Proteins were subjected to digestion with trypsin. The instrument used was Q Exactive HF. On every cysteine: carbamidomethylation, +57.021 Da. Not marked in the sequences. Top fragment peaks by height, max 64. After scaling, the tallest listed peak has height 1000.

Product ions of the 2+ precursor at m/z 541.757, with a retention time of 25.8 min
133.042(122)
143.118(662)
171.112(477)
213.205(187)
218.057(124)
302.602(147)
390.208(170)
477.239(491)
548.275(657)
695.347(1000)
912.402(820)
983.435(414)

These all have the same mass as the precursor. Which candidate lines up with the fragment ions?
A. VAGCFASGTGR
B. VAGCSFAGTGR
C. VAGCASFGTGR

Choice A (VAGCFASGTGR). A count of matched b and y ions gives 7 for A, 5 for B and 5 for C.

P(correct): 99%
Fragment assignments:
  133.042 immonium C(cam)
  143.118 a2+
  171.112 b2+
  218.057 int GC
  390.208 y4+
  477.239 y5+
  548.275 y6+
  695.347 y7+
  912.402 y9+
  983.435 y10+